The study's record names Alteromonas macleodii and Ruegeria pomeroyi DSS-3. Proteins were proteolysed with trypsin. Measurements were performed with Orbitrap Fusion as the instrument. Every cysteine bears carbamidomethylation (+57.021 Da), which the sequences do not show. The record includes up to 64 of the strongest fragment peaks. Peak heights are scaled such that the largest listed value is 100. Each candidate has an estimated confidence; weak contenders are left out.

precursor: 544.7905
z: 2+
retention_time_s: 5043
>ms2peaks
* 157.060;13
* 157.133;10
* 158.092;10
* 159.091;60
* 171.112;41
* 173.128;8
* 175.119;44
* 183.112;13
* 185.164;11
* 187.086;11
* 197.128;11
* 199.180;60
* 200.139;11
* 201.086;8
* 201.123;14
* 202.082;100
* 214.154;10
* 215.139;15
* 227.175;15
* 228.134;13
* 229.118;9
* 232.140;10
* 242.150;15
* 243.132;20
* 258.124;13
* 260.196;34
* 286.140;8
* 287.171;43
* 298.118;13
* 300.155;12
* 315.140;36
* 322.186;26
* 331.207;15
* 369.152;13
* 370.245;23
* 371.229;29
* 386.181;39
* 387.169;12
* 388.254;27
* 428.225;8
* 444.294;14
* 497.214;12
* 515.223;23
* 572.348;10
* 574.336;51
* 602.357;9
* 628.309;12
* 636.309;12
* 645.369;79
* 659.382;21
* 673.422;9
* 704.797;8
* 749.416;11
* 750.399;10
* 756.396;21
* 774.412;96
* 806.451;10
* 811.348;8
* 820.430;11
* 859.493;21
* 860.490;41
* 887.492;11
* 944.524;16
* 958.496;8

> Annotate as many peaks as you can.
y2 +IK	260.196
y3 +Q	388.254
y4 +W	574.336
y5 +A	645.369
y6 +E	774.412
y7 +L	887.492
y8 +G	944.524
b3 +SGG	202.082
y3-H2O	370.245
y3-NH3	371.229
y6-H2O	756.396
int(GGL)	228.134
int(GLE)	300.155
int(AWQ)	386.181
int(WQI)	428.225
int(EAWQ)	515.223
immonium W	159.091

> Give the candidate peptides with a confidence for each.
SGGLEAWQIK
Conf.: 99%

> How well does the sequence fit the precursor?
Compared with the calculated m/z (544.7904), the error amounts to +0.2 ppm.